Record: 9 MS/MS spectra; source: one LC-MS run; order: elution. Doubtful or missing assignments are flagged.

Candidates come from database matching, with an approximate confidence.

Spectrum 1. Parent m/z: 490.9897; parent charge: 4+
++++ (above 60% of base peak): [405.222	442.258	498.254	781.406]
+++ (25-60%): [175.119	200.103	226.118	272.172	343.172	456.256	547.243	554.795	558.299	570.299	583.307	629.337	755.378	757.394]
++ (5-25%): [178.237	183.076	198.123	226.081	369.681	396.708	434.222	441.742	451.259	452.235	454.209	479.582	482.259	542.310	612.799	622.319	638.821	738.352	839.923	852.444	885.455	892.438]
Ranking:
1. RADLNQGIGEPQS[Phospho]PSRR - 0.75
2. RADLNQGIGEPQSPS[Phospho]RR - 0.25
Peak annotations, taking the likeliest candidate: y1+ = 175.12, internal PQ-CO = 198.12, internal PQ = 226.12, b3+ = 343.17, b7-NH3++ = 369.68, y7-H3PO4++ = 405.22, y7++ = 454.21, b4+ = 456.26, y9-H3PO4++ = 498.25, y9++ = 547.24, y10-H3PO4++ = 554.80, b5+ = 570.30, y11-H3PO4++ = 583.31, b7-NH3+ = 738.35, b7+ = 755.38

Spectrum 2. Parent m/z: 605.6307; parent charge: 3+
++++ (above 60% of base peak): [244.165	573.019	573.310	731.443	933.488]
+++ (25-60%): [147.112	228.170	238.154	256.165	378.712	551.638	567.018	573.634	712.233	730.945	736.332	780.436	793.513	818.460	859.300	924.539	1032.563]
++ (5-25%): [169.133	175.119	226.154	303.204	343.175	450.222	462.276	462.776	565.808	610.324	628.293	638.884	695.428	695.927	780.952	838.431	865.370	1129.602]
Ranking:
1. RM[Oxidation]SKS[Phospho]PVDSSVLEGVK - 0.60
2. RM[Oxidation]S[Phospho]KSPVDSSVLEGVK - 0.30
Peak annotations, taking the likeliest candidate: y1+ = 147.11, y2-H2O+ = 228.17, y3+ = 303.20, b6-H3PO4++ = 343.18, b8-H3PO4++ = 450.22, y7+ = 731.44, y8+ = 818.46, b7-NH3+ = 865.37, y9+ = 933.49, y10+ = 1032.56, y11+ = 1129.60

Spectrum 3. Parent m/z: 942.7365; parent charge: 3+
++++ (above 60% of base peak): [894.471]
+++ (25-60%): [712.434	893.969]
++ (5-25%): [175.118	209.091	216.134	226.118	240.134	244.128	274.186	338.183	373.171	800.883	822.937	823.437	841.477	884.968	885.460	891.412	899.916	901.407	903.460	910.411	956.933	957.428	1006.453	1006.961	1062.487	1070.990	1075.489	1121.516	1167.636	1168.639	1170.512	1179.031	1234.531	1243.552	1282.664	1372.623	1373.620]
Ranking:
1. DKEDTQVDS[Phospho]EARPMKDETFGEYR - 0.85
2. something unlisted - 0.15
Chemical formula: C114H177N32O48PS
Mass error: +0.9 ppm
Share of listed intensity explained: 26%
Peak annotations: y1+ = 175.12, a2+ = 216.13, b2-H2O+ = 226.12, b2+ = 244.13, y2+ = 338.18, b3+ = 373.17, y7+ = 901.41, y16-H3PO4++ = 956.93, y16-H3PO4++ 13C = 957.43, y17-H3PO4++ = 1006.45, y17-H3PO4++ 13C = 1006.96, y11+ = 1372.62, y11+ 13C = 1373.62

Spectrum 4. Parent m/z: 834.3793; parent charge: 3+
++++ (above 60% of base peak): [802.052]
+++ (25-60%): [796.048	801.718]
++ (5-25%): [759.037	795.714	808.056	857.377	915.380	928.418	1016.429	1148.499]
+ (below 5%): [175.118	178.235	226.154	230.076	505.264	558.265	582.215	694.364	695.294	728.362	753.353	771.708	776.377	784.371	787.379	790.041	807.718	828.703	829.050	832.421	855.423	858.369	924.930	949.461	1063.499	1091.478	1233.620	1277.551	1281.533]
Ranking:
1. EGNVRVS[Phospho]RELAGHTGYLSC[Carbamidomethyl]C[Carbamidomethyl]R - 0.90
Chemical formula: C98H162N35O36PS2
Mass error: +2.4 ppm
Share of listed intensity explained: 59%
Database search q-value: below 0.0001
Peak annotations: y1+ = 175.12, b9-H3PO4++ = 505.26, y4+ = 582.22, b13-H3PO4++ = 694.36, y5+ = 695.29, precursor-H3PO4+++ = 801.72, precursor-H3PO4+++ 13C = 802.05, precursor-NH3+++ = 828.70, y6+ = 858.37, y7+ = 915.38, y8+ = 1016.43, y11+ = 1281.53

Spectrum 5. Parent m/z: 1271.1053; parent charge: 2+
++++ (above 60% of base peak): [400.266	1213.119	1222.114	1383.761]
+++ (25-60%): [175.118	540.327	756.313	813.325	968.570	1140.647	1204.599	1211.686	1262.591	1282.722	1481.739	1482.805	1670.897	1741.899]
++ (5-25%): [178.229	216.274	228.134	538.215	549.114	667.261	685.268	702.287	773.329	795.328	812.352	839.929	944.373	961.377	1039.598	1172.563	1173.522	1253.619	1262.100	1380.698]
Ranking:
1. QVDTEEAGMVTAATASNVKAS[Phospho]PKR - 0.98
Chemical formula: C101H174N31O41PS
Mass error: +0.7 ppm
Share of listed intensity explained: 62%
Peak annotations: y1+ = 175.12, b2+ = 228.13, y3+ = 400.27, y5-H3PO4+ = 540.33, b6-NH3+ = 685.27, b6+ = 702.29, b7+ = 773.33, b8-NH3+ = 813.33, y10-H3PO4+ = 1039.60, y11-H3PO4+ = 1140.65, y12-H3PO4+ = 1211.69, precursor-H3PO4++ = 1222.11, precursor-H2O++ = 1262.10, precursor-NH3++ = 1262.59, y13-H3PO4+ = 1282.72, y13+ = 1380.70, y14-H3PO4+ = 1383.76, y14+ = 1481.74, y17-H3PO4+ = 1670.90

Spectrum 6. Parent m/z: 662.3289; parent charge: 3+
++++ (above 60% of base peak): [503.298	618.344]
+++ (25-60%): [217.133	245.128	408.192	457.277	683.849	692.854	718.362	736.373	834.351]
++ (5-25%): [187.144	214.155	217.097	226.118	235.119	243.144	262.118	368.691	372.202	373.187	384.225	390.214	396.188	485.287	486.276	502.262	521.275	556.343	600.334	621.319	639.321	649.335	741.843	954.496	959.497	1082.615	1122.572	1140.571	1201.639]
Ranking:
1. FNKIPFYLQPHAS[Phospho]SGAK - 0.50
2. FNKIPFYLQPHASS[Phospho]GAK - 0.40
Peak annotations, taking the likeliest candidate: b4-H2O++ = 243.14, b2+ = 262.12, y8-H3PO4++ = 368.69, b3-H2O+ = 372.20, b3-NH3+ = 373.19, b3+ = 390.21, internal PFY = 408.19, b4-H2O+ = 485.29, b4-NH3+ = 486.28, y6-H3PO4+ = 502.26, b4+ = 503.30, internal IPFY = 521.28, y7-H3PO4+ = 639.32, internal PFYLQ = 649.34, y13-H3PO4++ = 692.85, y8-H3PO4+ = 736.37, y13++ = 741.84, y8+ = 834.35, y11-H3PO4+ = 1140.57

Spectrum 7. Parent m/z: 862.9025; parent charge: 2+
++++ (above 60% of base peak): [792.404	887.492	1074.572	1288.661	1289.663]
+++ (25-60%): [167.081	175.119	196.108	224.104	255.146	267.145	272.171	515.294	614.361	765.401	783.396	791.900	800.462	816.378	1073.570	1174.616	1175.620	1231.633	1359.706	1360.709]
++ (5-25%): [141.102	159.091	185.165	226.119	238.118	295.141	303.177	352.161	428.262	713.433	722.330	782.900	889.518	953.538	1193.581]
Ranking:
1. TS[Phospho]PAGGTWSSVVSGVPR - 0.95
2. T[Phospho]SPAGGTWSSVVSGVPR - 0.05
Chemical formula: C71H114N21O27P
Mass error: -1.5 ppm
Share of listed intensity explained: 53%
Peak annotations, taking the likeliest candidate: immonium W = 159.09, y1+ = 175.12, internal PAG = 226.12, y2-NH3+ = 255.15, y2+ = 272.17, y4+ = 428.26, y5+ = 515.29, y6+ = 614.36, y7+ = 713.43, y8+ = 800.46, y9+ = 887.49, y10+ = 1073.57, y11+ = 1174.62, y11+ 13C = 1175.62, y12+ = 1231.63, y13+ = 1288.66, y13+ 13C = 1289.66, y14+ = 1359.71

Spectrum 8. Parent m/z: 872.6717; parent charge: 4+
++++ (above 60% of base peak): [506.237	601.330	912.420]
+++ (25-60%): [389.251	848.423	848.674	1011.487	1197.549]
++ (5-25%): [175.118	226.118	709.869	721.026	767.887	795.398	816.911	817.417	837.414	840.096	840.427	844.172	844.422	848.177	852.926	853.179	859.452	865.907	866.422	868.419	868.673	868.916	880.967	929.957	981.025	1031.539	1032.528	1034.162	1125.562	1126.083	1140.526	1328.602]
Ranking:
1. [Acetyl]-SYGRPPPDVEGMTSLKVDNLTYRTS[Phospho]PDTLR - 0.70
2. [Acetyl]-SYGRPPPDVEGMTSLKVDNLTYRT[Phospho]SPDTLR - 0.10
3. [Acetyl]-SYGRPPPDVEGMTSLKVDNLT[Phospho]YRTSPDTLR - 0.05
Peak annotations, taking the likeliest candidate: y1+ = 175.12, y3+ = 389.25, b4+ = 506.24, y5+ = 601.33, y12-H3PO4++ = 709.87, y14-H3PO4++ = 816.91, y14-H3PO4++ 13C = 817.42, precursor-H3PO4++++ = 848.18, precursor-H3PO4++++ 13C = 848.42, precursor-H3PO4++++ 13C2 = 848.67, y14++ = 865.91, precursor-NH3++++ = 868.42, precursor-NH3++++ 13C = 868.67, precursor-NH3++++ 13C2 = 868.92, y15-H3PO4++ = 880.97, b8+ = 912.42, y15++ = 929.96, y17-H3PO4++ = 981.03, b9+ = 1011.49, y18-H3PO4++ = 1031.54, b10+ = 1140.53, b11+ = 1197.55, b12+ = 1328.60

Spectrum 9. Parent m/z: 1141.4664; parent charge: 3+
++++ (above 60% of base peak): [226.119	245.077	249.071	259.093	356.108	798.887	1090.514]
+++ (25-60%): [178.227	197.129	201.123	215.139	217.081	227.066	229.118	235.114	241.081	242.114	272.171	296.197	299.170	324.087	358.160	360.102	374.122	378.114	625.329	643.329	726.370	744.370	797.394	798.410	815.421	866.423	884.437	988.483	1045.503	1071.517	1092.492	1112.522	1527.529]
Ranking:
1. LTVEEATASVSEGGGLQGIS[Phospho]MKDSDEEDEEDD - 0.40
2. LTVEEATASVSEGGGLQGISMKDS[Phospho]DEEDEEDD - 0.15
3. something unlisted - 0.45
Peak annotations, taking the likeliest candidate: b2-H2O+ = 197.13, b2+ = 215.14, y2+ = 249.07, b3-H2O+ = 296.20, internal GLQ = 299.17, internal DEE-H2O = 356.11, internal VEE = 358.16, y3-H2O+ = 360.10, internal DEE = 374.12, y3+ = 378.11, b6+ = 643.33, b7-H2O+ = 726.37, b7+ = 744.37, b8+ = 815.42, b9-H2O+ = 884.44

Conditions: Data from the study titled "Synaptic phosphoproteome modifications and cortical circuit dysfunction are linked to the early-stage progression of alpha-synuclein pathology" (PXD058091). Organism(s): Mus musculus. Recorded for this sample: strain: C57; material: sensorimotor cortex homogenate; treatment: alpha-synuclein preformed fibrils; time: 3 months post-injection; extract: phosphopeptide enrichment (PolyMAC). Protein cleavage by trypsin. Measured on Orbitrap Fusion Lumos (HCD).